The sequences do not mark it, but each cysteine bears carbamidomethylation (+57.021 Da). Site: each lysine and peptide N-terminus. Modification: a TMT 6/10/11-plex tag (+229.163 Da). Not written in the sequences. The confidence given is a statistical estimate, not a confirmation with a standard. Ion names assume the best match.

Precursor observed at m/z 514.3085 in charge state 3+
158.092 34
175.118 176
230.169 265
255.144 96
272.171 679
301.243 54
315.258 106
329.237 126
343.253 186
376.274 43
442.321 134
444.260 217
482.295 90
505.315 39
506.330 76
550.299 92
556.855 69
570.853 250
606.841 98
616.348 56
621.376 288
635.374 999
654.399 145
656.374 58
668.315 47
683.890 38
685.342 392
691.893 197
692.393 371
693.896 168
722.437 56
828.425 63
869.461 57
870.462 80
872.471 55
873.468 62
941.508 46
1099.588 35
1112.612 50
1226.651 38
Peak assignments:
y1 175.118
y2 272.171
y5++ 444.260
y7 1099.588
y7++ 550.299
y8++ 606.841
b1 329.237
b2 442.321
b4 654.399
b5++ 506.330
b6++ 570.853
b7++ 635.374
y1-NH3 158.092
y2-NH3 255.144
a1 301.243
KEE internal 616.348
PDKEE internal 828.425
whole tag 230.169
Putative peptide: VLPDKEEPR
Estimated confidence: very high, 99%
Modified residues: only the fixed ones
Molecular formula: C63[13C]8H119N15[15N]2O20
Calculated monoisotopic mass: 1539.9026 Da
Mass error: +0.7 ppm
Intensity explained: 59%
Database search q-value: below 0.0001
Precursor neutral mass: 1539.904 Da
Residues whose order the peaks leave open: P3-D4

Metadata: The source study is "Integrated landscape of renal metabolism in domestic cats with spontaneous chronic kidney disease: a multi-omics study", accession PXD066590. Sample organism: Felis catus. Recorded for this sample: material: kidney cortex. Digest: trypsin. The experiment used Orbitrap Fusion Lumos as its mass spectrometer.